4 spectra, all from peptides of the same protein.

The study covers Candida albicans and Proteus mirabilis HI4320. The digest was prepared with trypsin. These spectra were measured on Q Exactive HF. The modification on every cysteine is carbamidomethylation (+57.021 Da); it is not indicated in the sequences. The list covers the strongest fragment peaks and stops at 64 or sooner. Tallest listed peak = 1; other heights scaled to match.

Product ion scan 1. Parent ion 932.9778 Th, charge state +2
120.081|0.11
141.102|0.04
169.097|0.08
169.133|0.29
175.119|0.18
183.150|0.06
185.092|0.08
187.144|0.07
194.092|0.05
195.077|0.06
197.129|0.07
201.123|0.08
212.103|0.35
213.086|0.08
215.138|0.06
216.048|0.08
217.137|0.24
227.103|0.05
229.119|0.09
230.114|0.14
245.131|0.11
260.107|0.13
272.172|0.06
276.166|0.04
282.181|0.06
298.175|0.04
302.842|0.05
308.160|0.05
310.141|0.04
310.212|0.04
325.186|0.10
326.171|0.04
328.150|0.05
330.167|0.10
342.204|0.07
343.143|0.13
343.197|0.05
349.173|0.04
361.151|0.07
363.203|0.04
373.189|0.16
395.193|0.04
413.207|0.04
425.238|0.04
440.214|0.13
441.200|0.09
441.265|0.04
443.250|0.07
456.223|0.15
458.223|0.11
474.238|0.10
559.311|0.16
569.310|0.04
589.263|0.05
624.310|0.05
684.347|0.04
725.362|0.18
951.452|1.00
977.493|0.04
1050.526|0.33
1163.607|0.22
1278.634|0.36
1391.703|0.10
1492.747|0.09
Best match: LMQTIDIVPETFNSTR, secure
Labelled peaks: y1+ 175.119, y2+ 276.166, y3+ 363.203, y5+ 624.310, y6+ 725.362, y8+ 951.452, y9+ 1050.526, y10+ 1163.607, y11+ 1278.634, y12+ 1391.703, y13+ 1492.747, b2+ 245.131, b3+ 373.189, b4+ 474.238, b4-H2O+ 456.223, b5-H2O+ 569.310, b6-H2O+ 684.347, a2+ 217.137, internal-VP-CO 169.133, internal-TI-CO 187.144, internal-VP 197.129, internal-ID-CO 201.123, internal-QT-H2O 212.103, internal-TI 215.138, internal-PE 227.103, internal-ID 229.119, internal-QT 230.114, internal-MQ 260.107, internal-VPE-H2O 308.160, internal-PET-H2O 310.141, internal-IVP 310.212, internal-QTI-H2O 325.186, internal-VPE 326.171, internal-PET 328.150, internal-TID 330.167, internal-IDI 342.204, internal-QTI 343.197, internal-DIVP 425.238, internal-TIDI 443.250, internal-QTID 458.223, internal-PETFN 589.263, immonium F 120.081

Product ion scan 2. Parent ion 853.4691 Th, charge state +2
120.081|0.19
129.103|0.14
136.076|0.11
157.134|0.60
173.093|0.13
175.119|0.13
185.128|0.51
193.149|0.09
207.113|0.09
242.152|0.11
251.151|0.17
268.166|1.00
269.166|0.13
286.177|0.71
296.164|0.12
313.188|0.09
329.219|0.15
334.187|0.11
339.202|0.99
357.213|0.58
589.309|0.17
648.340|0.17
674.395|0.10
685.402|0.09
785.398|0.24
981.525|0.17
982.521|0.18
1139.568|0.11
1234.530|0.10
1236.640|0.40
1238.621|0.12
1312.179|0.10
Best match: AITAIPSAPVHLCLDK, secure
Labelled peaks: y5+ 648.340, y6+ 785.398, y8+ 981.525, y11+ 1236.640, b2+ 185.128, b3+ 286.177, b4+ 357.213, y1-H2O+ 129.103, b3-H2O+ 268.166, b4-H2O+ 339.202, a2+ 157.134, a4+ 329.219, internal-TA 173.093, internal-HL 251.151, internal-PVH 334.187, internal-PSAPVH 589.309, y8+ iso1 982.521

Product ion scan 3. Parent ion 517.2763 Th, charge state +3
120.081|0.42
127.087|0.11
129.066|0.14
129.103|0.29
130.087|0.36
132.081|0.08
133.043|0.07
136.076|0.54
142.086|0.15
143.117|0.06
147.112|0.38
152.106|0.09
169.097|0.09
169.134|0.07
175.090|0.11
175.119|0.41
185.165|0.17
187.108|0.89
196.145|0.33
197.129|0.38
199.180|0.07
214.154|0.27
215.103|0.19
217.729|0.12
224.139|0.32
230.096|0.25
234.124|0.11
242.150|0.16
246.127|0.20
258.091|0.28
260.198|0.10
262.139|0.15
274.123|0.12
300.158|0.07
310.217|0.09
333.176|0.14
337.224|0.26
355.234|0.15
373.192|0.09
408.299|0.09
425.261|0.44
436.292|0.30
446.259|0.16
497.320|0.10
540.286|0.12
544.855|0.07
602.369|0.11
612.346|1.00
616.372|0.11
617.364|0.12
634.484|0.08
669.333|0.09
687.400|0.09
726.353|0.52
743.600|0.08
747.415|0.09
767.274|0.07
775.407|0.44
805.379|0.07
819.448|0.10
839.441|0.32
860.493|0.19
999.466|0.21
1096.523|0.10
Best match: QLIVPCLGEDHIR, secure
Labelled peaks: y1+ 175.119, y3+ 425.261, y4+ 540.286, y5+ 669.333, y6+ 726.353, y7+ 839.441, y8+ 999.466, y9+ 1096.523, b2+ 242.150, b3+ 355.234, b2-H2O+ 224.139, b3-H2O+ 337.224, b4-H2O+ 436.292, a2+ 214.154, prec++ 775.407, internal-LGE 300.158, immonium C(cam) 133.043

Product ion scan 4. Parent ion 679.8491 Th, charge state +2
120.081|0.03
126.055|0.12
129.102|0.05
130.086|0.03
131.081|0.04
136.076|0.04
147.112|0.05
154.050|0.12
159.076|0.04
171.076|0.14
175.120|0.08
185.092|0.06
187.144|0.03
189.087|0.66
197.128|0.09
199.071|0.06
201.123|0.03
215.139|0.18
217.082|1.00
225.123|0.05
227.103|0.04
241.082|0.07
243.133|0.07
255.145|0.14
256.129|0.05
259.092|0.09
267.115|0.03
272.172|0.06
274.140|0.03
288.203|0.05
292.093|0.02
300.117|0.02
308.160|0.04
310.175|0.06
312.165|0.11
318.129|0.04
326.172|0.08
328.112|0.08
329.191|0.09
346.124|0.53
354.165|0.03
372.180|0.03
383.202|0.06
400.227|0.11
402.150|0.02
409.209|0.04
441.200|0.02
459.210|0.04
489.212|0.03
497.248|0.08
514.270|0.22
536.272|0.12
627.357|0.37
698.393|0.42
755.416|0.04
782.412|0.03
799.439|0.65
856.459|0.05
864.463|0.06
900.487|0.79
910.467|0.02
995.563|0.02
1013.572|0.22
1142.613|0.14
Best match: SEELTTAINAGPR, secure
Labelled peaks: y1+ 175.120, y2+ 272.172, y3+ 329.191, y4+ 400.227, y5+ 514.270, y6+ 627.357, y7+ 698.393, y8+ 799.439, y9+ 900.487, y10+ 1013.572, y11+ 1142.613, b2+ 217.082, b3+ 346.124, b4+ 459.210, y2-NH3+ 255.145, y3-NH3+ 312.165, y4-NH3+ 383.202, y5-NH3+ 497.248, y8-NH3+ 782.412, y10-H2O+ 995.563, b2-H2O+ 199.071, b3-H2O+ 328.112, b4-H2O+ 441.200, a2+ 189.087, a3+ 318.129, internal-LT-CO 187.144, internal-LT-H2O 197.128, internal-LT 215.139, internal-EL-H2O 225.123, internal-EE-H2O 241.082, internal-EL 243.133, internal-TTA-H2O 256.129, internal-EE 259.092, internal-TTA 274.140

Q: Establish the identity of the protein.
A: 6-phosphogluconolactonase (pgl, B4ESU1, Proteus mirabilis).

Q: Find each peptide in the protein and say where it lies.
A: AITAIPSAPVHLCLDK (75-90), QLIVPCLGEDHIR (140-152), SEELTTAINAGPR (167-179), LMQTIDIVPETFNSTR (212-227).

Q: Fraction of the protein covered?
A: 58 of 329 residues; coverage 18%.